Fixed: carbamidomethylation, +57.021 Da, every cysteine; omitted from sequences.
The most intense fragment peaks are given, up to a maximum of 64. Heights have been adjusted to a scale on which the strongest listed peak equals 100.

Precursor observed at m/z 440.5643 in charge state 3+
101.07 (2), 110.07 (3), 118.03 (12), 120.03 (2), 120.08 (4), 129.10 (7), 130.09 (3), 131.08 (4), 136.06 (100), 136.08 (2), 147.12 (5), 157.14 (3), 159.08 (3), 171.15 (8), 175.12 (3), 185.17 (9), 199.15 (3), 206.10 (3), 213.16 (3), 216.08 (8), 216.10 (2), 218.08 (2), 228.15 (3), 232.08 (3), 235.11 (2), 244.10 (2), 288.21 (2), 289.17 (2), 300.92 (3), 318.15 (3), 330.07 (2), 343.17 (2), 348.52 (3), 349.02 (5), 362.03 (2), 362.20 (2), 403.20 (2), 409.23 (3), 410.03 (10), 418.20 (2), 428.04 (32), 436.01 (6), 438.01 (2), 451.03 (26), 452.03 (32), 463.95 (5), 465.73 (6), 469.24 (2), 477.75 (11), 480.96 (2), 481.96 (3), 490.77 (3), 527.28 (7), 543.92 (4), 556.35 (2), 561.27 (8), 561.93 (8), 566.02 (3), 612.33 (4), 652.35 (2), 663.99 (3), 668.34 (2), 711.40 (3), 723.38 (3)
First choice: VVSGATHSSEAFK, about even, 60%
Observed mass: 1318.671 Da
Peak assignments: Imm-H 110.07, Imm-F 120.08, y_1-H2O 129.10, y_1-NH3 130.09, y_1 147.12, a_2 171.15, b_2 199.15, y_7 2+ 403.20, b_10-H2O 2+ 469.24, y_11 2+ 561.27, b_7 652.35, y_6 668.34

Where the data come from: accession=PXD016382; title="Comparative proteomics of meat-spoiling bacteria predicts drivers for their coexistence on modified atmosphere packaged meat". The sample: material: bacterial cells; medium: meat simulation medium; time: exponential growth phase. enzyme=trypsin. Note that the data were acquired on Q Exactive HF-X with HCD fragmentation.